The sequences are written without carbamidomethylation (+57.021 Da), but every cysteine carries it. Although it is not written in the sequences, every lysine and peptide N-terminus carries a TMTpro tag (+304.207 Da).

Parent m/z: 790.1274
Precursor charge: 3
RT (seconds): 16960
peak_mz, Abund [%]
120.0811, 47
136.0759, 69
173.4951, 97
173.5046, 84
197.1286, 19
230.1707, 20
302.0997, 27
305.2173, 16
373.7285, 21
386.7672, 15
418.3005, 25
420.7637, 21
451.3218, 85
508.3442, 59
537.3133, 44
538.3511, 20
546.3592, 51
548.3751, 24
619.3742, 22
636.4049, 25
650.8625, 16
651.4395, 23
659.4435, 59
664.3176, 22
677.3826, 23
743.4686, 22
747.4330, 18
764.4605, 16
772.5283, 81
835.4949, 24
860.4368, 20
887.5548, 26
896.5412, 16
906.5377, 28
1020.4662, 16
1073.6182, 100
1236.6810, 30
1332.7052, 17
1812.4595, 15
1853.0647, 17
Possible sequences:
  GLALLN(+0.98)GEYLLAAQQGK (confidence 98%)
Modifications: deamidation on N6
Elemental formula: C95[13C]14H180N22[15N]4O31
Monoisotopic mass: 2367.3659 Da
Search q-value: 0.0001
Organism: Mus musculus
Ion assignments: 136.0759 is Y immonium | 302.0997 is int(N(+0.98)GE) | 305.2173 is tag ion | 451.3218 is y1 | 508.3442 is y2 | 546.3592 is b3 | 619.3742 is y3-NH3 | 636.4049 is y3 | 659.4435 is b4 | 747.4330 is y4-NH3 | 764.4605 is y4 | 772.5283 is b5 | 835.4949 is y5 | 887.5548 is b6 | 906.5377 is y6 | 1073.6182 is b8 | 1236.6810 is b9

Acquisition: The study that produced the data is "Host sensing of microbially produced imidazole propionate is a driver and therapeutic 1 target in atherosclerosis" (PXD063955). Sample origin: Mus musculus. The peptides come from proteins digested with trypsin. Precursors were fragmented using HCD; instrument: Orbitrap Fusion.